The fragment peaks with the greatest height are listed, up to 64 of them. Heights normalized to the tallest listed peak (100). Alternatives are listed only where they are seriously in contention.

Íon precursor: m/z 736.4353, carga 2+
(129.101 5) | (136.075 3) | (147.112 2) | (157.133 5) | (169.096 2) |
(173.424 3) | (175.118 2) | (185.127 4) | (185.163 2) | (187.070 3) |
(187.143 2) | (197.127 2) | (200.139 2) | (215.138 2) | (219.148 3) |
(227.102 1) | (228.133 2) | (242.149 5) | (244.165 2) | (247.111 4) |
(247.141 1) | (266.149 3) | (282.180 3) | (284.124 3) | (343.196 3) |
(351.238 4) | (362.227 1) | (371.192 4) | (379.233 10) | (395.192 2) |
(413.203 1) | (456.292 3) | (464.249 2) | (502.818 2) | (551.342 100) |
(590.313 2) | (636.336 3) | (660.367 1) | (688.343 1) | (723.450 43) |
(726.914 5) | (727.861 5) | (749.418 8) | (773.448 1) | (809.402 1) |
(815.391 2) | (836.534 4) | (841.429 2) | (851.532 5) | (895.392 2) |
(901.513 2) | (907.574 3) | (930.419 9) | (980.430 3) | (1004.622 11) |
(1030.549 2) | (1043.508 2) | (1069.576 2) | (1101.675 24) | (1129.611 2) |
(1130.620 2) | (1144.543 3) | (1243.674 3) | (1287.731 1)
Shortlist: {"ALGEPPAIPVAPAIR": 0.99}
Elemental formula: C68H114N18O18; Calculated monoisotopic mass: 1470.8558 Da; Precursor mass error: +0.1 ppm; Cleavages seen: 9 of 14; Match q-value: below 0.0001; Species: [Clostridium] asparagiforme; Observed mass: 1470.856 Da; Residues the ladder does not order: A1-L2, P9-A11, P12-I14
Fragment matches: {"157.133": "a2", "169.096": "PA internal", "175.118": "y1", "185.127": "b2", "187.070": "GE internal", "197.127": "PV internal", "227.102": "EP internal", "242.149": "b3", "266.149": "PPA internal", "282.180": "PAI internal", "284.124": "GEP internal", "343.196": "a4", "362.227": "y7++", "371.192": "b4", "379.233": "PPAI internal", "395.192": "EPPA internal", "456.292": "y4", "502.818": "y10++", "551.342": "y11++", "636.336": "b7", "723.450": "y7", "749.418": "b8", "836.534": "y8", "907.574": "y9", "1004.622": "y10", "1101.675": "y11", "1287.731": "y13"}
Further peaks fit a co-eluting peptide: QTVTIDGESFTFK, charge 2, m/z 736.87; its peaks: y1 147.112, y7 815.391, y8 930.419, y9 1043.508, y10 1144.543

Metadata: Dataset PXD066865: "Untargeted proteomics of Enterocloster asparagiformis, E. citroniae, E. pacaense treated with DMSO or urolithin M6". Experimental condition: material: cell lysate; treatment: vehicle (DMSO); time: 4 h. Proteins were digested with trypsin. The mass spectrometer was Orbitrap Fusion.